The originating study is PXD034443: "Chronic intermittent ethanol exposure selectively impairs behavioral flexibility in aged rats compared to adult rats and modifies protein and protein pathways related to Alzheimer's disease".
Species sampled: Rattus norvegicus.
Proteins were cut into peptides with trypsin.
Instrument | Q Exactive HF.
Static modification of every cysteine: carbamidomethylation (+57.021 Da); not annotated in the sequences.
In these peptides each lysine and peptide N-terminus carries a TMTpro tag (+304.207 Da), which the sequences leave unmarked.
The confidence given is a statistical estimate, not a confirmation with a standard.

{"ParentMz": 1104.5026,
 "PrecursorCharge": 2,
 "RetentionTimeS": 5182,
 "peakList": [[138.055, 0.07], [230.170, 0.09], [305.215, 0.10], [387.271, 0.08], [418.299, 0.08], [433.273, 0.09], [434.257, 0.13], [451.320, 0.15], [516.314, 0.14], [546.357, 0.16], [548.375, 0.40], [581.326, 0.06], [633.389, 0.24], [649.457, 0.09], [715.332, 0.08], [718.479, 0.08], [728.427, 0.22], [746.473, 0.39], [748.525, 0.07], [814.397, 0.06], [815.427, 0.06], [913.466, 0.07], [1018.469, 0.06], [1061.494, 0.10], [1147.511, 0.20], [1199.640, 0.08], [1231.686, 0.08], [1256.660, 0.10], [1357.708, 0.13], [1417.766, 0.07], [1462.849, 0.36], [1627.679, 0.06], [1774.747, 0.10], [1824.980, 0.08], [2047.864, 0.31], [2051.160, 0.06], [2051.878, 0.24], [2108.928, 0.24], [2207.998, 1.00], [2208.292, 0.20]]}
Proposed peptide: EFSFMDEEEEDEIRV - almost certain
Modified residues: only the fixed ones
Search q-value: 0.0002
From protein: CDC42 effector protein (Rho GTPase binding) 4 (Predicted), isoform CRA_a (Cdc42ep4, A0A8I5Y758)
Taxon: Rattus norvegicus
Measured neutral mass: 2206.991 Da
Residues whose order the peaks leave open: S3-F4, M5-D6, E8-D11, I13-V15
Matched peaks: y3 = 387.271, y4 = 516.314, y8 = 1018.469, y9 = 1147.511, y13 = 1627.679, y14 = 1774.747, b1 = 434.257, b2 = 581.326, b4 = 815.427, b6 = 1061.494, prec = 2207.998, intact tag = 305.215